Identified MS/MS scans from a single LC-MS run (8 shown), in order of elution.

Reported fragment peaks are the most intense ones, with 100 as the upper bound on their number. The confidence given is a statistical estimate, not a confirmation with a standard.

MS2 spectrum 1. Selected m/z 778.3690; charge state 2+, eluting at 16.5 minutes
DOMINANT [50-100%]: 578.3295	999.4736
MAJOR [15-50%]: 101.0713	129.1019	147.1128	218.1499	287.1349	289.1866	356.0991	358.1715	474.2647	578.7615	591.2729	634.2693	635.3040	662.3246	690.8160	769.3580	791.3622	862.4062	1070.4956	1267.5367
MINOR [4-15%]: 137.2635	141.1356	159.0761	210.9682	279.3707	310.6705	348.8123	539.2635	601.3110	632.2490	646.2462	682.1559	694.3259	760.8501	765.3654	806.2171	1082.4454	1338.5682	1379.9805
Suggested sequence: TGQAQAHAEGMGQAAK
Estimated confidence: firm, 99%
Could also be: none close
Chemical formula: C62H102N22O23S; Mass error: +1.6 ppm
Labelled peaks: 101.0713 [Imm-Q]; 129.1019 [y1-H2O]; 147.1128 [y1]; 159.0761 [b2]; 218.1499 [y2]; 287.1349 [b3]; 289.1866 [y3]; 358.1715 [b4]; 474.2647 [y5]; 539.2635 [b6-H2O]; 591.2729 [y12-NH3^2+]; 634.2693 [b13^2+]; 635.3040 [y13^2+]; 662.3246 [y7]; 690.8160 [y14-NH3^2+]; 694.3259 [b7]; 765.3654 [b8]; 769.3580 [p-H2O^2+]; 791.3622 [y8]; 862.4062 [y9]; 999.4736 [y10]; 1070.4956 [y11]; 1267.5367 [b13]; 1338.5682 [b14]

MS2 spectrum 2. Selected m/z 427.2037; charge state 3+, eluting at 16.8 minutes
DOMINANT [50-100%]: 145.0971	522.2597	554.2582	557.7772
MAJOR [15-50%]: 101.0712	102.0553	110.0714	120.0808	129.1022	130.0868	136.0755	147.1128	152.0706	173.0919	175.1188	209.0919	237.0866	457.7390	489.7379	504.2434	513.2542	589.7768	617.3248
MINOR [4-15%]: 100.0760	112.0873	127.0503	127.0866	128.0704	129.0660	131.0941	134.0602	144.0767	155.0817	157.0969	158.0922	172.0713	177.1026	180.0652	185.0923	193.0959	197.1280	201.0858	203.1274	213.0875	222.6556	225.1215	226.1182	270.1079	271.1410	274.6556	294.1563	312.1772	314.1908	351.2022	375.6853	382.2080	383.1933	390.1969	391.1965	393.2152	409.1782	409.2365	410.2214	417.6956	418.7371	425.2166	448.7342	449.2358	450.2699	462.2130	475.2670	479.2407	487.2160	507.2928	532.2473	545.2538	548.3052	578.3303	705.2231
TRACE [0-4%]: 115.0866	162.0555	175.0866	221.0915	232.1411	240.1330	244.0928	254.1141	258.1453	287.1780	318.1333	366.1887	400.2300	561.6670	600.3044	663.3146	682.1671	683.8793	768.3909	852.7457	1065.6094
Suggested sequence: TAEEM(ox)EEIRR
Estimated confidence: firm, 99%
Could also be: none close
Chemical formula: C50H86N16O21S; Mass error: +1.4 ppm
Labelled peaks: 102.0553 [Imm-E]; 112.0873 [Imm-R-NH3]; 145.0971 [a2]; 155.0817 [b2-H2O]; 158.0922 [y1-NH3]; 173.0919 [b2]; 175.1188 [y1]; 222.6556 [y3^2+]; 287.1780 [y4^2+]; 314.1908 [y2-NH3]; 393.2152 [y6-CH4SO^2+]; 425.2166 [y6^2+]; 457.7390 [y7-CH4SO^2+]; 489.7379 [y7^2+]; 522.2597 [y8-CH4SO^2+]; 545.2538 [y8-H2O^2+]; 554.2582 [y8^2+]; 557.7772 [y9-CH4SO^2+]; 589.7768 [y9^2+]

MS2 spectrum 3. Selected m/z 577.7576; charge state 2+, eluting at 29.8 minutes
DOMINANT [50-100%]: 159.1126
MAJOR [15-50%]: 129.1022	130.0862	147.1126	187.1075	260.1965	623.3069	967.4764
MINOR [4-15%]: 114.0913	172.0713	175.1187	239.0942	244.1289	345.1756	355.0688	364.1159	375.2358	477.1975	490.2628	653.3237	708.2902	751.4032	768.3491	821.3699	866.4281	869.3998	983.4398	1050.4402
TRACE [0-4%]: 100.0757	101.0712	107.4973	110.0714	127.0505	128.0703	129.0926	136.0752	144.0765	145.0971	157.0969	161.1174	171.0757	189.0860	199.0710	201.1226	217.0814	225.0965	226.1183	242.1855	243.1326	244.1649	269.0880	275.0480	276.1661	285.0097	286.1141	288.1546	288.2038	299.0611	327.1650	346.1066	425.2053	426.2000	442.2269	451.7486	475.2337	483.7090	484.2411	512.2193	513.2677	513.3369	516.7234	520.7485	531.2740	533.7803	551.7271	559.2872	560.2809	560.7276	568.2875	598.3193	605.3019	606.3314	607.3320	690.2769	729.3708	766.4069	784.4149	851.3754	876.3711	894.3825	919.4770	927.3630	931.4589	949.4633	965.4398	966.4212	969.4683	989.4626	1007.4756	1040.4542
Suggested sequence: NGNTDYDSIR
Estimated confidence: firm, 99%
Could also be: none close
Chemical formula: C46H71N15O20; Mass error: +0.6 ppm; Protein's organism: Marchantia polymorpha
Labelled peaks: 136.0752 [Imm-Y]; 144.0765 [a2]; 172.0713 [b2]; 175.1187 [y1]; 269.0880 [b3-NH3]; 286.1141 [b3]; 288.2038 [y2]; 327.1650 [y5^2+]; 375.2358 [y3]; 426.2000 [y7-H2O^2+]; 483.7090 [y8-NH3^2+]; 490.2628 [y4]; 512.2193 [y9-NH3^2+]; 653.3237 [y5]; 768.3491 [y6]; 869.3998 [y7]; 965.4398 [y8-H2O]; 966.4212 [y8-NH3]; 983.4398 [y8]; 1040.4542 [y9]

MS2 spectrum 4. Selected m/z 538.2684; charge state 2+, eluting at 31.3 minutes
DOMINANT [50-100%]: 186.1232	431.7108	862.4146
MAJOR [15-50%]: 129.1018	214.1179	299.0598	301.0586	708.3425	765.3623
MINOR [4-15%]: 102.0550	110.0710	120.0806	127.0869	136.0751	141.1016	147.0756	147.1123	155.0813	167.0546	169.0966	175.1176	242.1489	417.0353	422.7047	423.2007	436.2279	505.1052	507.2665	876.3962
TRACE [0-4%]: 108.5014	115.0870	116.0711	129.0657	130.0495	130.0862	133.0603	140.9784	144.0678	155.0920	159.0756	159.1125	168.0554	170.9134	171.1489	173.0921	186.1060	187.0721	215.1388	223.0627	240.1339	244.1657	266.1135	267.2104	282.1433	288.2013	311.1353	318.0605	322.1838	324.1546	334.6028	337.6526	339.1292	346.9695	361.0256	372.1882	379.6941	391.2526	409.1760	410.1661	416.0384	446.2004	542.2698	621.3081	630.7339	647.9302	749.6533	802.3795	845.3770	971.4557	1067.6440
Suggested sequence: NVPGSNANFR
Estimated confidence: firm, 99%
Could also be: none close
Chemical formula: C45H70N16O15; Mass error: +1.5 ppm
Labelled peaks: 120.0806 [Imm-F]; 127.0869 [PG-CO internal]; 155.0813 [PG internal]; 175.1176 [y1]; 186.1232 [a2]; 214.1179 [b2]; 322.1838 [y2]; 422.7047 [y8-H2O^2+]; 423.2007 [y8-NH3^2+]; 431.7108 [y8^2+]; 436.2279 [y3]; 507.2665 [y4]; 621.3081 [y5]; 708.3425 [y6]; 765.3623 [y7]; 862.4146 [y8]

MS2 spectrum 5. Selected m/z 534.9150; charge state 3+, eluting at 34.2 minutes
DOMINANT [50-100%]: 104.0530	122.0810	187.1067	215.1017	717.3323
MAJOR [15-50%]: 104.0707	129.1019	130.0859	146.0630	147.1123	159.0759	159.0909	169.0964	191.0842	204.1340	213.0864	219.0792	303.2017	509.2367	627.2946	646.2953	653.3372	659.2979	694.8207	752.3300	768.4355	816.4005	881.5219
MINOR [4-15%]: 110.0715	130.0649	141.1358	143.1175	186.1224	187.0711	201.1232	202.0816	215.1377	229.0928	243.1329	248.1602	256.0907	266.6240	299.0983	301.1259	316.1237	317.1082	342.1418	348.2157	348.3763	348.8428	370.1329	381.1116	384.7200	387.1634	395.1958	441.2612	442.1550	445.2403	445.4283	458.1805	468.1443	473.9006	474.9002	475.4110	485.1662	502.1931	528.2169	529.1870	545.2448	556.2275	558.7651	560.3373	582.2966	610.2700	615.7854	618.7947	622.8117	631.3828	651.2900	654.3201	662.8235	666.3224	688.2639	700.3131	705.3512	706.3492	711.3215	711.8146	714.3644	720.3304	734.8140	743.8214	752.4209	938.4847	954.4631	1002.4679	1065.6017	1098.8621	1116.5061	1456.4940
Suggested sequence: VDASNNWVAHNM(ox)TK
Estimated confidence: firm, 99%
Could also be: none close
Chemical formula: C67H103N21O23S; Mass error: -1.5 ppm
Labelled peaks: 104.0530 [Imm-M]; 110.0715 [Imm-H]; 129.1019 [y1-H2O]; 130.0859 [y1-NH3]; 147.1123 [y1]; 159.0909 [Imm-W]; 187.1067 [a2]; 215.1017 [b2]; 248.1602 [y2]; 316.1237 [SNN internal]; 387.1634 [ASNN internal]; 395.1958 [y3]; 445.2403 [y4-CH4SO]; 509.2367 [y4]; 558.7651 [y9^2+]; 582.2966 [y5-CH4SO]; 615.7854 [y10^2+]; 646.2953 [y5]; 653.3372 [y6-CH4SO]; 659.2979 [y11^2+]; 662.8235 [y12-CH4SO^2+]; 694.8207 [y12^2+]; 717.3323 [y6]; 720.3304 [y13-CH4SO^2+]; 743.8214 [y13-NH3^2+]; 752.3300 [y13^2+]; 816.4005 [y7]; 938.4847 [y8-CH4SO]

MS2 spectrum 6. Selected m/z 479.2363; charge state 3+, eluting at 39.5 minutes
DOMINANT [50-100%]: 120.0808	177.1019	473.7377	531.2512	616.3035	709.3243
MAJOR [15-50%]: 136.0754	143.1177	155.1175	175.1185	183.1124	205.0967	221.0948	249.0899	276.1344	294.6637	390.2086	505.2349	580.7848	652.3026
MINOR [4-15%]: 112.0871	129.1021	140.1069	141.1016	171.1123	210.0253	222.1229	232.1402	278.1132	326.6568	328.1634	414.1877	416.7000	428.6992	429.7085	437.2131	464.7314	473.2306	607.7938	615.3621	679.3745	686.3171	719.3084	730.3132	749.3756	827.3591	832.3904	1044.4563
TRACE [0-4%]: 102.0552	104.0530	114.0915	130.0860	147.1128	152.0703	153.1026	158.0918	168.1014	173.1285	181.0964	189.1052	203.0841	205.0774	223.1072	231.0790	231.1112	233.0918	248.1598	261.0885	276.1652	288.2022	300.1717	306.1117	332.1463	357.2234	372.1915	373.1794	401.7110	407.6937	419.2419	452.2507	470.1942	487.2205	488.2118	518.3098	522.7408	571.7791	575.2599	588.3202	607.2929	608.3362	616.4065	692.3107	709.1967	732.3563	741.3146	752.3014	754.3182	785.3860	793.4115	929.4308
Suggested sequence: GFAVDGSVDEQRR
Estimated confidence: firm, 99%
Could also be: none close
Chemical formula: C59H94N20O22; Mass error: +1.3 ppm
Labelled peaks: 102.0552 [Imm-E]; 112.0871 [Imm-R-NH3]; 120.0808 [Imm-F]; 143.1177 [AV-CO internal]; 158.0918 [y1-NH3]; 171.1123 [AV internal]; 175.1185 [y1]; 177.1019 [a2]; 205.0967 [b2]; 276.1344 [b3]; 294.6637 [y4^2+]; 401.7110 [y6^2+]; 464.7314 [y8-H2O^2+]; 473.2306 [p-H2O^3+]; 473.7377 [y8^2+]; 522.7408 [y9-NH3^2+]; 531.2512 [y9^2+]; 571.7791 [y10-H2O^2+]; 580.7848 [y10^2+]; 588.3202 [y4]; 607.2929 [y11-H2O^2+]; 607.7938 [y11-NH3^2+]; 616.3035 [y11^2+]; 686.3171 [y5-NH3]; 785.3860 [y6-NH3]

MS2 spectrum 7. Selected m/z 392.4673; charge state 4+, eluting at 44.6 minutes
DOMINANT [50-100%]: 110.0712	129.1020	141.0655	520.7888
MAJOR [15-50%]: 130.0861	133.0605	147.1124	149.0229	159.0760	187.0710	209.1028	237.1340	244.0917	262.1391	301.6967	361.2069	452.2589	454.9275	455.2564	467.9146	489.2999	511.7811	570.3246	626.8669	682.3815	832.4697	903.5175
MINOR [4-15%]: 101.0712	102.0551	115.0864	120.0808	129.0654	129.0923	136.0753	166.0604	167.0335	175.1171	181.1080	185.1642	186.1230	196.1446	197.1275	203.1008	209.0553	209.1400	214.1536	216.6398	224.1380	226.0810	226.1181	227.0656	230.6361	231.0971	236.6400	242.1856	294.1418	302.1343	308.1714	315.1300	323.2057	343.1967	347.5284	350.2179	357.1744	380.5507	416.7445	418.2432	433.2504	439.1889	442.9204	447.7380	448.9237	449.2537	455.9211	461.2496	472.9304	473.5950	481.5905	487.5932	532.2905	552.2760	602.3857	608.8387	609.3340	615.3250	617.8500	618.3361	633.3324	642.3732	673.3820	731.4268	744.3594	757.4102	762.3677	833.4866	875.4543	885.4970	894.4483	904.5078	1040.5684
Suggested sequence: ADQLVHATEIKVDK
Estimated confidence: firm, 99%
Could also be: none close
Chemical formula: C68H115N19O23; Mass error: -0.8 ppm
Labelled peaks: 101.0712 [Imm-Q]; 102.0551 [Imm-E]; 110.0712 [Imm-H]; 129.1020 [y1-H2O]; 130.0861 [y1-NH3]; 147.1124 [y1]; 159.0760 [a2]; 181.1080 [y3^2+]; 187.0710 [b2]; 203.1008 [TE-CO internal]; 209.1028 [HA internal]; 209.1400 [VH-CO internal]; 231.0971 [TE internal]; 236.6400 [y4-NH3^2+]; 237.1340 [VH internal]; 242.1856 [IK internal]; 244.0917 [DQ internal]; 262.1391 [y2]; 301.6967 [y5^2+]; 302.1343 [ATE internal]; 308.1714 [VHA internal]; 315.1300 [b3]; 343.1967 [y3-H2O]; 347.5284 [y9^3+]; 350.2179 [LVH internal]; 357.1744 [DQL internal]; 361.2069 [y3]; 380.5507 [y10^3+]; 416.7445 [y7^2+]; 418.2432 [y11^3+]; 439.1889 [HATE internal]; 452.2589 [y8^2+]; 489.2999 [y4]; 511.7811 [y9-H2O^2+]; 520.7888 [y9^2+]; 570.3246 [y10^2+]; 602.3857 [y5]; 626.8669 [y11^2+]; 682.3815 [y12-NH3^2+]; 731.4268 [y6]; 832.4697 [y7]; 885.4970 [y8-H2O]; 903.5175 [y8]; 1040.5684 [y9]

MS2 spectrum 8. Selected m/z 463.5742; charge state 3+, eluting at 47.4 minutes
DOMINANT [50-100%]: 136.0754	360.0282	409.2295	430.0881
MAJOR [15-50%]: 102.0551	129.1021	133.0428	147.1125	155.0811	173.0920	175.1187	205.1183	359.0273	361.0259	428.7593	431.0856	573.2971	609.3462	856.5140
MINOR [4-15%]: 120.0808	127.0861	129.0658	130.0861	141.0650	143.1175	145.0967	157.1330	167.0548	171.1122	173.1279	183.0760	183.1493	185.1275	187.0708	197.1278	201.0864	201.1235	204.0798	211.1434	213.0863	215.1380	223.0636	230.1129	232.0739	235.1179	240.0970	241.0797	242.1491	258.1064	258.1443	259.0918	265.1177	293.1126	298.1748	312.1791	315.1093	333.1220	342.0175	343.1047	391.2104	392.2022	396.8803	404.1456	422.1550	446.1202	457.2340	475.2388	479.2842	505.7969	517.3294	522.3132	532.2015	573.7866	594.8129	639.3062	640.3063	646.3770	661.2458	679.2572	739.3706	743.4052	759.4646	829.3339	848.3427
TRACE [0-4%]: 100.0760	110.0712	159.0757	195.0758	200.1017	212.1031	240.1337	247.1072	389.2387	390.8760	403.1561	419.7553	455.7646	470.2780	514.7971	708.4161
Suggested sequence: EAC(cam)ATPLEKLEK
Estimated confidence: firm, 99%
Could also be: none close
Chemical formula: C59H101N15O21S; Mass error: -0.7 ppm
Labelled peaks: 102.0551 [a1]; 129.1021 [y1-H2O]; 130.0861 [y1-NH3]; 133.0428 [Imm-C(cam)]; 147.1125 [y1]; 173.0920 [a2]; 183.0760 [b2-H2O]; 201.0864 [b2]; 258.1443 [y2-H2O]; 333.1220 [a3]; 343.1047 [b3-H2O]; 389.2387 [y3]; 396.8803 [y10^3+]; 419.7553 [y7-H2O^2+]; 428.7593 [y7^2+]; 470.2780 [y8-H2O^2+]; 479.2842 [y8^2+]; 505.7969 [y9-H2O^2+]; 514.7971 [y9^2+]; 517.3294 [y4]; 594.8129 [y10^2+]; 646.3770 [y5]; 759.4646 [y6]; 856.5140 [y7]
Further peaks fit a co-eluting peptide: QEYEEVSIPHR/3 at m/z 462.89, with 175.1187 [y1]; 258.1064 [b2]; 312.1791 [y2]; 409.2295 [y3]; 522.3132 [y4]; 609.3462 [y5]; 679.2572 [b5]; 708.4161 [y6]

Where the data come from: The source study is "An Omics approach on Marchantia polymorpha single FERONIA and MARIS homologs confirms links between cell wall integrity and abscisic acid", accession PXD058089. This one is from Marchantia polymorpha. Experimental condition: run type: fraction series; material: thallus with rhizoids; pooled conditions: Tak-1, Tak-2, Mpfer-1, Mpmri-1; extract: strong cation exchange fractionation; fraction: SCX fraction 7. Digest: trypsin. Setup: Q Exactive Plus, HCD.